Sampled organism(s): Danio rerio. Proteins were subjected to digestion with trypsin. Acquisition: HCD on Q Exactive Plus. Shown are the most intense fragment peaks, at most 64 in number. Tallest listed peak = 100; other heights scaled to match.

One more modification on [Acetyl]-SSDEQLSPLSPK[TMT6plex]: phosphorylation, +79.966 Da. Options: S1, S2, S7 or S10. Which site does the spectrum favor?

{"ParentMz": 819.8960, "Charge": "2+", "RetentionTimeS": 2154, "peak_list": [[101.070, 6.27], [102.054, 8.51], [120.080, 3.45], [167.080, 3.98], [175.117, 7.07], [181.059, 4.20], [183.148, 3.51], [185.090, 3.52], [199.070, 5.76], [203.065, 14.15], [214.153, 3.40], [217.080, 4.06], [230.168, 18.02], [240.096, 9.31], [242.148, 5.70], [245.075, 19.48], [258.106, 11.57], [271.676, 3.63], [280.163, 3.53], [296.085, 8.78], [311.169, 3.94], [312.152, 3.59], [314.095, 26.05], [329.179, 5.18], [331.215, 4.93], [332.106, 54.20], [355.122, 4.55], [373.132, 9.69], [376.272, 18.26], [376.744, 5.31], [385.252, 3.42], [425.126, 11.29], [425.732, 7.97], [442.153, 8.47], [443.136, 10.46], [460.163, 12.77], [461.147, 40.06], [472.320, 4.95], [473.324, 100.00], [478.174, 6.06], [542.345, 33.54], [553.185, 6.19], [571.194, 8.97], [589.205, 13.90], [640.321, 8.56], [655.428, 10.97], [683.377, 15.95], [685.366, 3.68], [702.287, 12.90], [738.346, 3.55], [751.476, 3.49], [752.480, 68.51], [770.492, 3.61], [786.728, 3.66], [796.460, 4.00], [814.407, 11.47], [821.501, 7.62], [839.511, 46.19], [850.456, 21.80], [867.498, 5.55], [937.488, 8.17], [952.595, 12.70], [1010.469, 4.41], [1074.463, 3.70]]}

The site of modification is S10; the peptide is [Acetyl]-SSDEQLSPLS[Phospho]PK[TMT6plex]. Judged by y3 at 640.321 and y5 at 850.456, the fit is to S10 and not to S7. Checked against b3 at 332.106, b4 at 461.147 and y5 at 850.456: S10 fits, no fit for S2. Ion evidence (b3 at 332.106, b4 at 461.147 and y5 at 850.456) fits S10, not S1.

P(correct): 0.99
Matched peaks: Imm-Q at 101.070, a1 at 102.054, int(SP-H2O) at 167.080, int(SP) at 185.090, b2-H2O at 199.070, int(SD) at 203.065, int(QL-CO) at 214.153, b2 at 217.080, tag ion at 230.168, int(EQ-H2O) at 240.096, int(QL) at 242.148, int(DE) at 245.075, int(EQ) at 258.106, int(QLS-H2O) at 311.169, b3-H2O at 314.095, int(QLS) at 329.179, b3 at 332.106, int(DEQ-H2O) at 355.122, int(DEQ) at 373.132, y1 at 376.272, b4-H2O at 443.136, int(SDEQ) at 460.163, b4 at 461.147, y2 at 473.324, y3-H3PO4 at 542.345, b5-H2O at 571.194, b5 at 589.205, y3 at 640.321, y4-H3PO4 at 655.428, b6 at 702.287, y5-H3PO4 at 752.480, y6-H3PO4 at 839.511, y5 at 850.456, y6 at 937.488, y7-H3PO4 at 952.595